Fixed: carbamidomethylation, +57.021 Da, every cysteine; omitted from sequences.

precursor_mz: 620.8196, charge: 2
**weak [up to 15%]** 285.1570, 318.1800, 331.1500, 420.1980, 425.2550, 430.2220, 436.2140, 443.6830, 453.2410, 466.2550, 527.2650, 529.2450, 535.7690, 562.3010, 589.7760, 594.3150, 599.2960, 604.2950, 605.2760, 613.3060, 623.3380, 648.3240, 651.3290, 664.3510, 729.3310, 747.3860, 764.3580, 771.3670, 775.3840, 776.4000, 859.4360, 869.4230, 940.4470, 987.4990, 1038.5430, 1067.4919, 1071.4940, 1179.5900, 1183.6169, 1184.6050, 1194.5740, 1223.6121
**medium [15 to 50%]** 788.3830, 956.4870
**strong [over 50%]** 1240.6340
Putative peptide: GLNPAHGQPGHR (0.80); GINPAHGQPGHR (0.15)
Precursor neutral mass: 1239.625 Da
Peak annotations (first sequence): precursor 1240.6340, y9 956.4870, y6 651.3290, y10²⁺ 535.7690, y4 466.2550, b8 775.3840, b5 453.2410, y8 859.4360, y11 1183.6169, y5 594.3150, y7-NH3 771.3670, y8²⁺ 430.2220, b3 285.1570, a5 425.2550

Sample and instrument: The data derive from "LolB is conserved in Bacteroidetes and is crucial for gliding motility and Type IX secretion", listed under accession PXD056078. This one is from Flavobacterium johnsoniae. Proteins were digested with trypsin. Spectra were acquired on timsTOF Pro.